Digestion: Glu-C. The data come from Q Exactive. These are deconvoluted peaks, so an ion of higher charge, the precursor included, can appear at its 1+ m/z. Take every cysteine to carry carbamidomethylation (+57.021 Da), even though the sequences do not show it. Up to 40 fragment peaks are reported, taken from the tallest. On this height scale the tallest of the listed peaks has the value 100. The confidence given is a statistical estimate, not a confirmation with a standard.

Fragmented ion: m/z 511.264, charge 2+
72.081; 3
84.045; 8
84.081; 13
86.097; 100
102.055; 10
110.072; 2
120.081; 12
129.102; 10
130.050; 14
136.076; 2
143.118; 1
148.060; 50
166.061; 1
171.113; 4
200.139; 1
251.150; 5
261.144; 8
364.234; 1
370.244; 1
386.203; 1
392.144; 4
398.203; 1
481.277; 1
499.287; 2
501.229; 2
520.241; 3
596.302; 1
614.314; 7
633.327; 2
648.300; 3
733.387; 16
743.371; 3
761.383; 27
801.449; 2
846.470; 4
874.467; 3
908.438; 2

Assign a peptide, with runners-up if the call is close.
LGAKEDFLE
How sure: 0.99

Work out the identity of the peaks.
148.06 -> y1 | 261.14 -> y2 | 908.44 -> y8 | 171.11 -> b2 | 370.24 -> b4 | 499.29 -> b5 | 614.31 -> b6 | 761.38 -> b7 | 874.47 -> b8 | 130.05 -> y1-H2O | 481.28 -> b5-H2O | 596.30 -> b6-H2O | 743.37 -> b7-H2O | 143.12 -> a2 | 733.39 -> a7 | 846.47 -> a8 | 200.14 -> int AK | 386.20 -> int GAKE | 392.14 -> int EDF | 520.24 -> int KEDF | 84.05 -> imm E-H2O | 84.08 -> imm K-NH3 | 86.10 -> imm L/I | 102.06 -> imm E | 120.08 -> imm F

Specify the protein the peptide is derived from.
Serine/threonine-protein kinase Sgk3 (SGK3, Q96BR1), residues 404 to 412.

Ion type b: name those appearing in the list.
b2, b4, b5, b6, b7 and b8.